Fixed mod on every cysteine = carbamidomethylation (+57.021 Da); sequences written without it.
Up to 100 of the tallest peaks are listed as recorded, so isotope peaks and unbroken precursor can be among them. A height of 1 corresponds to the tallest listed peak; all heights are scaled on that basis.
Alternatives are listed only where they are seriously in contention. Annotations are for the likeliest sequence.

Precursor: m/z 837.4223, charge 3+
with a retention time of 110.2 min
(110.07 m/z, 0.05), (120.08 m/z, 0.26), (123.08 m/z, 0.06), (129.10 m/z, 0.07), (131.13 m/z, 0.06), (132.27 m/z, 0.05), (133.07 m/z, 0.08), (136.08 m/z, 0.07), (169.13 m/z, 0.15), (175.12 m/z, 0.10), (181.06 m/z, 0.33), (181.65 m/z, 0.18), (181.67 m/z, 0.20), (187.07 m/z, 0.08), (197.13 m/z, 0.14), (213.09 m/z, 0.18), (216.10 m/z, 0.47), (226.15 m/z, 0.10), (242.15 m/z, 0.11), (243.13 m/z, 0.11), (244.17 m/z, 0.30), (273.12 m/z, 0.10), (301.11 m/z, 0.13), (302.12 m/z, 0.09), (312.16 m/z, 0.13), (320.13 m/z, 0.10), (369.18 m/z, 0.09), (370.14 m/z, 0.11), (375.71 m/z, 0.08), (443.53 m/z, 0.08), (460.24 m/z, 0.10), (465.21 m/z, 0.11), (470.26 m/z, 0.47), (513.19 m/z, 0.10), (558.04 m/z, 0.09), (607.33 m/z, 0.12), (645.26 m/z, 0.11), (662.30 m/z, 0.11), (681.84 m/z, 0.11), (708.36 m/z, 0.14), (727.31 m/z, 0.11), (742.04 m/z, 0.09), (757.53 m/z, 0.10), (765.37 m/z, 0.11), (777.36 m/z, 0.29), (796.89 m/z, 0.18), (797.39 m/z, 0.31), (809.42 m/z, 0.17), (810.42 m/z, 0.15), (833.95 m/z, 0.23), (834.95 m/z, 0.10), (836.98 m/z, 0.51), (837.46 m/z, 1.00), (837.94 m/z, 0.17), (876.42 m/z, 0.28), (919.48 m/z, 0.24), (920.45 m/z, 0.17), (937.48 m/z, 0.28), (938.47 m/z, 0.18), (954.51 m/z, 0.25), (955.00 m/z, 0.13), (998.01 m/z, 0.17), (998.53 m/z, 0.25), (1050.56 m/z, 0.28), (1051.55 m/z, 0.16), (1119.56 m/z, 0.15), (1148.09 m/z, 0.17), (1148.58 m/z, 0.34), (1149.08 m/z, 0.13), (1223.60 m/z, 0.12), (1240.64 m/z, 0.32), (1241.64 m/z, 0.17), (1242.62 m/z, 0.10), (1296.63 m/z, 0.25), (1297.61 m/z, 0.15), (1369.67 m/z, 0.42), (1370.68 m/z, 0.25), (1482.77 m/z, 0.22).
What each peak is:
- imm. H, 110.07
- y(1)-H2O, 129.10
- b(2), 216.10
- y(2)-H2O, 226.15
- int. LQ, 242.15
- int. LE, 243.13
- y(2), 244.17
- b(3), 273.12
- int. GNE, 301.11
- int. EW[Trp->Kynurenin]-H2O, 302.12
- int. EW[Trp->Kynurenin], 320.13
- b(4)-NH3, 370.14
- y(8)-H2O++, 460.24
- y(4), 470.26
- y(5), 607.33
- y(6), 708.36
- b(8)-H2O, 727.31
- y(7), 809.42
- y(7) isotope, 810.42
- y(14)++, 833.95
- y(8)-H2O, 919.48
- y(8)-NH3, 920.45
- y(8), 937.48
- y(8) isotope, 938.47
- y(17)++, 954.51
- y(18)++, 998.01
- y(9), 1050.56
- y(20)++, 1119.56
- y(21)++, 1148.09
- y(10)-NH3, 1223.60
- y(10), 1240.64
- y(10) isotope, 1241.64
- y(11), 1369.67
- y(11) isotope, 1370.68
- y(12), 1482.77
Assignment: SQGNESAAVALLEW[Trp->Kynurenin]LQTTHPEPK [probable]
Modified residues: oxidation to kynurenine on W14
Elemental formula: C109H172N30O38
Calculated mass: 2509.2449 Da
Intensity explained: 46%
Species: Mycobacterium tuberculosis
Observed mass: 2509.245 Da

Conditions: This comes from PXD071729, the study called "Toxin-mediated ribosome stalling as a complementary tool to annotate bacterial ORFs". Species sampled: Mycobacterium tuberculosis H37Rv. Proteolysis was carried out with trypsin. Spectra were acquired on Orbitrap Eclipse.